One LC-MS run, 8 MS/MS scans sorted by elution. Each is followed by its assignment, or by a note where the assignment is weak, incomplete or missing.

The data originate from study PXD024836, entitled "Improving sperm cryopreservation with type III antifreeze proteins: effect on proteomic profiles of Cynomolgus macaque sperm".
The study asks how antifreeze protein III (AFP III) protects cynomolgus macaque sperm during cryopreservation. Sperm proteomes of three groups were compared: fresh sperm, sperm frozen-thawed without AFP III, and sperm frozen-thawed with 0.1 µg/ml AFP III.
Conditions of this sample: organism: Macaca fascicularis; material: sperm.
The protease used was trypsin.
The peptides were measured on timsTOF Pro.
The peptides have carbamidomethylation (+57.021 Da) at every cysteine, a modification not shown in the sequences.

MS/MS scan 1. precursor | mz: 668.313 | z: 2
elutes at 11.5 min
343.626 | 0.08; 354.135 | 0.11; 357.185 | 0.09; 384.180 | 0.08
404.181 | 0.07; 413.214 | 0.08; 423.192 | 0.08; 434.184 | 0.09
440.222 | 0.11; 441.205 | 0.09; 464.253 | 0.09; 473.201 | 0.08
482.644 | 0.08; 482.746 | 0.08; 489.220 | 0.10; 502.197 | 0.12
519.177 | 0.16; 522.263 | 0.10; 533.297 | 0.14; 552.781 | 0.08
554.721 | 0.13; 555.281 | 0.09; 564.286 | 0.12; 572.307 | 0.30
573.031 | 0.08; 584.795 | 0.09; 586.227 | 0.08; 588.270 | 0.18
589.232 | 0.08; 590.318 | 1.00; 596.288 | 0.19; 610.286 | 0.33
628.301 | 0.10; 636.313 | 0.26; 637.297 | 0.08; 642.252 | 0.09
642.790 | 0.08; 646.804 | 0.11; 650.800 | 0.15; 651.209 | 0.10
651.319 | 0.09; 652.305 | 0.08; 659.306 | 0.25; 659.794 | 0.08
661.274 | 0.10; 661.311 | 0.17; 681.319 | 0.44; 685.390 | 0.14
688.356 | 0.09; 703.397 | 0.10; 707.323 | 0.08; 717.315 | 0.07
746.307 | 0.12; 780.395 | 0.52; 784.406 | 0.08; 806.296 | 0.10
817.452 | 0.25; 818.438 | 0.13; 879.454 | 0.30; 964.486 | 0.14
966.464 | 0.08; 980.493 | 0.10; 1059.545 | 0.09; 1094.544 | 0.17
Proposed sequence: SGSGT(-18.01)M(+15.99)NLGGSLTR [tentative, 55%]; SGS(-18.01)GTM(+15.99)NLGGSLTR [speculative, 30%]
Precursor neutral mass: 1334.611 Da
Peaks accounted for (best match):
590.32 → y(6)
572.31 → y(6)-18
636.31 → p-64^2
659.31 → p-18^2
817.45 → y(8)
596.29 → y(12)^2
519.18 → b(6)
964.49 → y(9)
685.39 → y(7)-18
533.30 → y(5)
564.29 → y(12)-64^2
746.31 → b(8)
354.14 → b(5)-18
703.40 → y(7)
659.79 → p-17^2
552.78 → y(11)^2
482.75 → y(9)^2

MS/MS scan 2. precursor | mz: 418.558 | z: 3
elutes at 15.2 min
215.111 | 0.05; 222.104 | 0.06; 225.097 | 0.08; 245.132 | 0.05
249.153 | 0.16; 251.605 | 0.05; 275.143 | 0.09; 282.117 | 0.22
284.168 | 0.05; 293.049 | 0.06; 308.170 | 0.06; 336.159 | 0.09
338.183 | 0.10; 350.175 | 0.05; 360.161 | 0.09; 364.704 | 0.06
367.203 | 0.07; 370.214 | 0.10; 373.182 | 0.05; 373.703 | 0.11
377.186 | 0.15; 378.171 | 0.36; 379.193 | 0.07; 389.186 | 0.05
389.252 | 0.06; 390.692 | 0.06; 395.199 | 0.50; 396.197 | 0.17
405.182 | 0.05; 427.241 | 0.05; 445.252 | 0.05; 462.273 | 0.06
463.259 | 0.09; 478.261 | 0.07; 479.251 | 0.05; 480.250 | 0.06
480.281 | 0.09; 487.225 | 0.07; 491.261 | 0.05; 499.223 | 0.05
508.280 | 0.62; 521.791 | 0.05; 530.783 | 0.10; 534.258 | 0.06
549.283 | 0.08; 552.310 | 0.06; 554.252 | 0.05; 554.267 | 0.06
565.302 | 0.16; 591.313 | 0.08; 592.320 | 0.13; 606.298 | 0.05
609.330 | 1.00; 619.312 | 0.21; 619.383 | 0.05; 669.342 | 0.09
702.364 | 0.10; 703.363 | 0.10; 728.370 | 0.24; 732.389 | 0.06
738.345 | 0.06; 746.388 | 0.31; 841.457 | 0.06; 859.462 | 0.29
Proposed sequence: GHSLLHTLYGR [firm, 99%]
Precursor neutral mass: 1252.652 Da
Order taken from the database: G1-S3, Y9-R11
Peaks accounted for:
609.33 → y(5)
508.28 → b(5)
395.20 → b(4)
378.17 → y(3)-17
746.39 → b(7)
859.46 → b(8)
728.37 → b(7)-18
282.12 → b(3)
377.19 → b(4)-18
591.31 → y(5)-18
225.10 → internal-HS
367.20 → a(4)
478.26 → y(8)-17^2
841.46 → b(8)-18
215.11 → y(2)-17
491.26 → y(4)-17

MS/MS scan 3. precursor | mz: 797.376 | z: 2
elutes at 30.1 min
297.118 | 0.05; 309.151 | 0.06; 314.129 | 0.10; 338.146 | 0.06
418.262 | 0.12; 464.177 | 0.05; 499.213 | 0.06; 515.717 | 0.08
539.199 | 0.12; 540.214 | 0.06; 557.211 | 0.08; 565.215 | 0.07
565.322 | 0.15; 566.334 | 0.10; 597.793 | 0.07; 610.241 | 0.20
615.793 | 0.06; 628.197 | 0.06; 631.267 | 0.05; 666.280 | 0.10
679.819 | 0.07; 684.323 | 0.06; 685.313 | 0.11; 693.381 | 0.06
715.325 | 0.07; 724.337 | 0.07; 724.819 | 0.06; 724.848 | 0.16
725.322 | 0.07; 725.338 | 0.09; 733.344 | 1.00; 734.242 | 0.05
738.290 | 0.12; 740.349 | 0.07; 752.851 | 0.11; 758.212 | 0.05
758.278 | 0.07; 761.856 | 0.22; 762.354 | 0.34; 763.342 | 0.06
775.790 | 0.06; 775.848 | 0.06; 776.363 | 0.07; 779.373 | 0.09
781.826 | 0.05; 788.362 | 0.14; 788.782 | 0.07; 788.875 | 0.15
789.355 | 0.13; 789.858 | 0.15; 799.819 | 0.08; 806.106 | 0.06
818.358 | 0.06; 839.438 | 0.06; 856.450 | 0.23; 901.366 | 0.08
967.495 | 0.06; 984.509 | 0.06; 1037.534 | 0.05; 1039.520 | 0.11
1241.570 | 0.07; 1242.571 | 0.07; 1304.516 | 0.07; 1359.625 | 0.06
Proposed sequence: AGPES(-18.01)DAQYQFTGIK [speculative, 20%]; AGPESD(-18.01)AQYQFTGIK [speculative, 20%]; AGPE(-18.01)SDAQYQFTGIK [speculative, 15%]
Precursor neutral mass: 1592.737 Da
Peaks accounted for (best match):
733.34 → y(13)^2
762.35 → y(14)^2+i
856.45 → y(7)
761.86 → y(14)^2
610.24 → b(7)
788.36 → p-18^2
539.20 → b(6)
418.26 → y(4)
752.85 → y(14)-18^2
901.37 → b(9)
724.34 → y(13)-18^2
984.51 → y(8)
693.38 → y(6)
1037.53 → y(9)-18

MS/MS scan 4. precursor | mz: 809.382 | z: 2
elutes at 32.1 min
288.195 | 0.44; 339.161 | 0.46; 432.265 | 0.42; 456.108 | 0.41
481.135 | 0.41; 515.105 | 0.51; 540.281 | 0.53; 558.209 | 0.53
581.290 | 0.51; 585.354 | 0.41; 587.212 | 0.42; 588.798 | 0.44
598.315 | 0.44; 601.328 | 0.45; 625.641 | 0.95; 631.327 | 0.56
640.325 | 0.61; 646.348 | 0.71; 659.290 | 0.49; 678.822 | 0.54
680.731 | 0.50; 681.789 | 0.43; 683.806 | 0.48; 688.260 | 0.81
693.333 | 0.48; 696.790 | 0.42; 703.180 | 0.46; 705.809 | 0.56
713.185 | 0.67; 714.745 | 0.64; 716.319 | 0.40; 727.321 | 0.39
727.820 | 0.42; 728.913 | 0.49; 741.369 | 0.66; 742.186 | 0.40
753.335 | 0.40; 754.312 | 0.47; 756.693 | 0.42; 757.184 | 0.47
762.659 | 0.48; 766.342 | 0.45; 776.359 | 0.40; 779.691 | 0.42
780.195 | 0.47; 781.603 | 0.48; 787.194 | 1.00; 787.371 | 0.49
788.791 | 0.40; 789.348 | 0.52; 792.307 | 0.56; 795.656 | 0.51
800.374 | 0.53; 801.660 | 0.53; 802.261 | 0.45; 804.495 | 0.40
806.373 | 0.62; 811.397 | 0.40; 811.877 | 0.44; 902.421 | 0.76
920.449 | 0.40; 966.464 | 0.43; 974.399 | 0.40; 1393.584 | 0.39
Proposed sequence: unidentified
Precursor neutral mass: 1616.749 Da

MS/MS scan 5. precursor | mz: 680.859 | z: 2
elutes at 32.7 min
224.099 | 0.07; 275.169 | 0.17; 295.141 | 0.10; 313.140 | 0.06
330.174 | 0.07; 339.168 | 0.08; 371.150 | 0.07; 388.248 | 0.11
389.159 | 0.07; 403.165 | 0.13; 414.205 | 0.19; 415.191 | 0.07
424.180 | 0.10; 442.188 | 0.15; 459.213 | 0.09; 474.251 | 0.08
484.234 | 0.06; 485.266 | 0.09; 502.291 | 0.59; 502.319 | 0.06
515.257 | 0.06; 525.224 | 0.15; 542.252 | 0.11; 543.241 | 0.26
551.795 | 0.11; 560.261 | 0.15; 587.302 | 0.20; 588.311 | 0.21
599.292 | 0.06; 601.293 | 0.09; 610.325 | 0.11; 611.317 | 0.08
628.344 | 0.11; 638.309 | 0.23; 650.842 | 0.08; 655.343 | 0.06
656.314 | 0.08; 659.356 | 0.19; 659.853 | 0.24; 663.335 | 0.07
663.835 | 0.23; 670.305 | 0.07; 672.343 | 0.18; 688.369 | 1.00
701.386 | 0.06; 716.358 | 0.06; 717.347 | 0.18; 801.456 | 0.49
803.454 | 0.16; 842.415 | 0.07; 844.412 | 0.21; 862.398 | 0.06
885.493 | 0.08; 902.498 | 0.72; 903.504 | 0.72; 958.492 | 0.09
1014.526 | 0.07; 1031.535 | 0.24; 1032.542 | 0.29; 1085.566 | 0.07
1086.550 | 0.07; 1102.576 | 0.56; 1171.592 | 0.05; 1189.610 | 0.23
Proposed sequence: K(+43.01)SAETLWNIQK [fair, 75%]; (+43.01)-KSAETLWNIQK [speculative, 15%]
Precursor neutral mass: 1359.703 Da
Peaks accounted for (best match):
688.37 → y(5)
903.50 → y(7)+i
902.50 → y(7)
502.29 → y(4)
1102.58 → y(9)
801.46 → y(6)
1032.54 → y(8)+i
543.24 → b(5)-17
1031.54 → y(8)
1189.61 → y(10)
414.21 → internal-LWN
672.34 → p-17^2
275.17 → y(2)
560.26 → b(5)
442.19 → b(4)-17
542.25 → b(5)-18
388.25 → y(3)
551.80 → y(9)^2
459.21 → b(4)
485.27 → y(4)-17
656.31 → b(6)-17
1085.57 → y(9)-17
330.17 → b(3)
1086.55 → b(9)
1014.53 → y(8)-17
389.16 → internal-SAET
655.34 → b(6)-18
515.26 → internal-TLWN
599.29 → b(10)-17^2
1171.59 → y(10)-18

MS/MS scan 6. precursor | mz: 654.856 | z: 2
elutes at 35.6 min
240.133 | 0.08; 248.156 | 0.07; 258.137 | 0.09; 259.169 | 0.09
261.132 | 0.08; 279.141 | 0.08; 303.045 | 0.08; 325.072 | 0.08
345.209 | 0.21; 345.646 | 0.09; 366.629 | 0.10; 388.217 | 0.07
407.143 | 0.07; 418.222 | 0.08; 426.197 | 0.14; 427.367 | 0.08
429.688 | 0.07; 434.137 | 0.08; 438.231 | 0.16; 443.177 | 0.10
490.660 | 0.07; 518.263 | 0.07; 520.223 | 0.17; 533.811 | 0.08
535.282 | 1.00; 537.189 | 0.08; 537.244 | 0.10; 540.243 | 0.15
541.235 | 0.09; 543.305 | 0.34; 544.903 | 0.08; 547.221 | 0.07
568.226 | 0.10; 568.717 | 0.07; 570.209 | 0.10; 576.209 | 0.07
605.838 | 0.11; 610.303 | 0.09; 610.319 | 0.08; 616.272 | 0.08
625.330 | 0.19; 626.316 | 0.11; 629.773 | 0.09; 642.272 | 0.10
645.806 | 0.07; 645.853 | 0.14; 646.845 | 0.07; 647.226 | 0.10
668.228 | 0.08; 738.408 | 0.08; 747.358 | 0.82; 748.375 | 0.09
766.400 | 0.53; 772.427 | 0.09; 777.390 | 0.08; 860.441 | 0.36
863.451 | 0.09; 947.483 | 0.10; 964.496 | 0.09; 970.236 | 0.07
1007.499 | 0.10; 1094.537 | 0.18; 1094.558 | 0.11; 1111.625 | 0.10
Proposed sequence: QS(-18.01)VENLLPTPTK [good, 85%]
Precursor neutral mass: 1307.697 Da
Order taken from the database: Q1-S2, V3-E4, T11-K12
Peaks accounted for:
766.40 → b(7)
543.31 → y(5)
345.21 → y(3)
540.24 → b(5)
645.85 → p-18^2
426.20 → b(4)
1111.63 → y(10)
947.48 → b(9)-17
964.50 → b(9)
863.45 → b(8)
279.14 → b(3)-18
738.41 → a(7)
248.16 → y(2)

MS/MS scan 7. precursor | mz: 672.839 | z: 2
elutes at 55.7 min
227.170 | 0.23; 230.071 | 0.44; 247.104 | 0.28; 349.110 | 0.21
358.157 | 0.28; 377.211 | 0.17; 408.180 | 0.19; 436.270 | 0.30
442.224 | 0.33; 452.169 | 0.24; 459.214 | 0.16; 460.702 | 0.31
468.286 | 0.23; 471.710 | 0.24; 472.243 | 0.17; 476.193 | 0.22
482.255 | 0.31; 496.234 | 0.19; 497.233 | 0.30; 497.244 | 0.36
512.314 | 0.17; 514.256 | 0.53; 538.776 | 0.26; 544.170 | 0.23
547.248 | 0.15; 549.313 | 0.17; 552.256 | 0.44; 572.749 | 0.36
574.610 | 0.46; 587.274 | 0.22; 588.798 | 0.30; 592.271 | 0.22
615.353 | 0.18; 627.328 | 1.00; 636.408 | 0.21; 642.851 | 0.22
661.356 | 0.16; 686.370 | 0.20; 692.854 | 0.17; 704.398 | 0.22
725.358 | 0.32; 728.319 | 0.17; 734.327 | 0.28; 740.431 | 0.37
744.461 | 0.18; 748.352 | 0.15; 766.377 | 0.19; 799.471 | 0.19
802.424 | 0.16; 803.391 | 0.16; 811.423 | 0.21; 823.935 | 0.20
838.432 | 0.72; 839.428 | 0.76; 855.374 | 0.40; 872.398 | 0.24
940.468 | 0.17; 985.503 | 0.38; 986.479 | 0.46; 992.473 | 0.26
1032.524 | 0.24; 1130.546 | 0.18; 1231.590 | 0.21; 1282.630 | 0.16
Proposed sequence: IPSITDPNFINN [firm, 99%]
Precursor neutral mass: 1343.663 Da
Order taken from the database: P2-T5, P7-N8
Peaks accounted for:
627.33 → b(6)
839.43 → b(8)+i
838.43 → b(8)
985.50 → b(9)
247.10 → y(2)
1231.59 → y(11)
512.31 → b(5)

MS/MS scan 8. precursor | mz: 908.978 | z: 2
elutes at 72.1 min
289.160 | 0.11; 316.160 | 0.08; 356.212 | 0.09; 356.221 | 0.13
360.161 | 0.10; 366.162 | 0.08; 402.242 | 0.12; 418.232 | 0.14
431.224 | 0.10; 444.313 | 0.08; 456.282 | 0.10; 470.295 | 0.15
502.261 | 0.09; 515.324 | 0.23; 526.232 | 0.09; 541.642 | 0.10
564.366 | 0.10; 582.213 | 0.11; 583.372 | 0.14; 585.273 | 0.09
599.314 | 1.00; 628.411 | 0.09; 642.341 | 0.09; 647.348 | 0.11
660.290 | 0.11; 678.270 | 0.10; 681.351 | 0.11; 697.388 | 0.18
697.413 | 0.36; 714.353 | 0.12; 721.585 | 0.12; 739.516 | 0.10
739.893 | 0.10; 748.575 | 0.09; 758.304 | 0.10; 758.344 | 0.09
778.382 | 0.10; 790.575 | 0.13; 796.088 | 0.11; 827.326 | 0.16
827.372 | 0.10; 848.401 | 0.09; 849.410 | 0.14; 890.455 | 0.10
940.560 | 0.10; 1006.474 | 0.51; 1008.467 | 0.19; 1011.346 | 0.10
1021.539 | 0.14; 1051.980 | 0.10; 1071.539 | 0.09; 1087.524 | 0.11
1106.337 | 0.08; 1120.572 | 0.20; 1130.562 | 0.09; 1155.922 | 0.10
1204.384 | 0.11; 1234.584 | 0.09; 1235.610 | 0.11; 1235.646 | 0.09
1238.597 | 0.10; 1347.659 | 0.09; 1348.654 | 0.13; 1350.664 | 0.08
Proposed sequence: ELLLLDLGTDSTQELR as its M+1 isotope [fair, 75%]
Precursor neutral mass: 1815.941 Da (M+1 peak)
Peaks accounted for:
1006.47 → y(9)
697.41 → b(6)
849.41 → y(7)+i
1348.65 → y(12)+i
356.22 → b(3)
564.37 → b(5)-18
1347.66 → y(12)
1234.58 → y(11)
848.40 → y(7)